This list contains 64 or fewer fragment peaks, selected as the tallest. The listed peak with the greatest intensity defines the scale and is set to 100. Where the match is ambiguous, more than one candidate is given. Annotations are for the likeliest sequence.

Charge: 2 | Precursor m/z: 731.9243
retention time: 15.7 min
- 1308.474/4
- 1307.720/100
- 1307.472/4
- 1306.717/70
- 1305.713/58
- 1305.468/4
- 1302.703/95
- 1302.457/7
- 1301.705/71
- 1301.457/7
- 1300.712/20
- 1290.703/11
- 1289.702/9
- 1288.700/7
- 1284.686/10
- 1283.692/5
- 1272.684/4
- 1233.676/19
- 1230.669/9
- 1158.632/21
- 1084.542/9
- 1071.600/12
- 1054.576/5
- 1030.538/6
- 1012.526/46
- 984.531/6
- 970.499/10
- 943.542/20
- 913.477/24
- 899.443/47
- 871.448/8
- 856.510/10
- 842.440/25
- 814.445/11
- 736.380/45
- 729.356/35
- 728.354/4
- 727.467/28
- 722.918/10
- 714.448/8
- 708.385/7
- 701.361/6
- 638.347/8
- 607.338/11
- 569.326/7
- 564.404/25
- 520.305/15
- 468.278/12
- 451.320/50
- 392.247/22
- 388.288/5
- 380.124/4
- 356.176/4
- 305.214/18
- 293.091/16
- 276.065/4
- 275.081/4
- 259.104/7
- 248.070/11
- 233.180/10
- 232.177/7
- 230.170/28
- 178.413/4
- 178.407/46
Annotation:
  451.320 y1 +K[TMTpro]
  564.404 y2 +L
  727.467 y3 +Y
  856.510 y4 +E
  943.542 y5 +S
  1071.600 y6 +Q
  392.247 b1 +[TMTpro]-S
  520.305 b2 +Q
  607.338 b3 +S
  736.380 b4 +E
  899.443 b5 +Y
  1012.526 b6 +L
  1054.576 y6-NH3
  708.385 a4
  871.448 a5
  984.531 a6
  722.918 prec-H2O++
  305.214 whole tag
Possible peptides:
1) [TMTpro]-SQSEYLK[TMTpro], probability 99%
Modified residues: a TMTpro tag on the N-terminus and a TMTpro tag on K7 | Molecular formula: C53[13C]14H109N11[15N]4O20 | Intensity explained: 31% | Protein match: Golgin subfamily A member 4 (GOLGA4, Q13439) | Species: Homo sapiens | Observed mass: 1461.834 Da

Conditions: The biological source of the sample is Homo sapiens. The sample: strain: HCT116; material: cell lysate; extract: soluble fraction after 48-58 °C heat gradient; multiplexed treatments: water control, O-acetyl-ADP-ribose, ADP-ribose, nicotinamide, NAD, AMP (1 mM each). The proteins underwent trypsin digestion. Fragment spectra were generated by HCD and measured on Orbitrap Fusion Lumos.